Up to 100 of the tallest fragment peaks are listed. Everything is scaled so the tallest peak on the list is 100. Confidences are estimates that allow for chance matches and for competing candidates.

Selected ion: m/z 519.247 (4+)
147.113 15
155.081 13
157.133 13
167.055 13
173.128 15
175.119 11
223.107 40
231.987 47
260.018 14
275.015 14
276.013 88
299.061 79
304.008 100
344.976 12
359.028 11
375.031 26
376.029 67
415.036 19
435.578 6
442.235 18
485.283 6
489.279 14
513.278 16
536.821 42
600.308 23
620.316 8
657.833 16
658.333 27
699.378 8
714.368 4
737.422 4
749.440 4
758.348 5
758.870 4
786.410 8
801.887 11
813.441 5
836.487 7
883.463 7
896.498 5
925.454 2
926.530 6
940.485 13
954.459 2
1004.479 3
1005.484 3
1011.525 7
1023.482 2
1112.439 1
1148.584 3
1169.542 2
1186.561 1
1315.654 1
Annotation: 155.081 b(2), 175.119 y(1), 489.279 y(4), 801.887 y(13)²⁺, 896.498 y(7), 1011.525 y(8), 1148.584 y(9)
Sequence: GPSTESGFYHDFFLGKER
Match confidence: fairly confident, 90%
Elemental formula: C95H132N24O29
Theoretical neutral mass: 2072.9592 Da
Matched intensity: 7%
Cleavages seen: 7 of 17
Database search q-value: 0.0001
Protein: Threonine--tRNA ligase, mitochondrial (Tars2, Q3UQ84)
Protein positions: 159-176
Organism: Mus musculus
Neutral mass: 2072.959 Da
Order not fixed by the main ion series: G1-P2, S3-E5, S6-Y9, F12-L14, G15-E17

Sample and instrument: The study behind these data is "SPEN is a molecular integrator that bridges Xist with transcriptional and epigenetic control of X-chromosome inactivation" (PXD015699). Material from Mus musculus was analysed. Sample details: material: nuclear extract; extract: GFP-trap immunoprecipitate. The peptides come from proteins digested with trypsin. Instrument: Q Exactive HF-X; fragmentation: HCD.